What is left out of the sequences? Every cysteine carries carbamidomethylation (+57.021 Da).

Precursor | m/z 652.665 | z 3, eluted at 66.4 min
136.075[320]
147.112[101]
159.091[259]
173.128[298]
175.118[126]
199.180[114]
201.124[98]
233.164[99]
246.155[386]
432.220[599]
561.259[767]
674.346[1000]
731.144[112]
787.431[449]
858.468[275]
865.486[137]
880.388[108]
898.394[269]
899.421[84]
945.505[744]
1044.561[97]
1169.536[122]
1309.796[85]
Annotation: 674.35 = y6, 561.26 = y5, 945.51 = y9, 432.22 = y4, 787.43 = y7, 246.16 = y2, 136.08 = immonium Y, 173.13 = internal SL-CO, 858.47 = y8, 898.39 = b7, 175.12 = y1, 880.39 = b7-H2O, 201.12 = internal SL
Sequence: SK[+114.0429]FYGNSLSAILEGEAR
Probability: 0.99
Alternative assignments: none close
Calculated mass: 1954.9749 Da; Explained intensity: 82%; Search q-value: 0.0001; Observed mass: 1954.973 Da

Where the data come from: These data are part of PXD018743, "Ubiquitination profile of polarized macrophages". Sample: Mus musculus. Conditions of this sample: material: macrophages; treatment: lipopolysaccharide; extract: K-ε-GG ubiquitin remnant peptide enrichment. The proteins were cleaved with trypsin. Acquired on Q Exactive with HCD.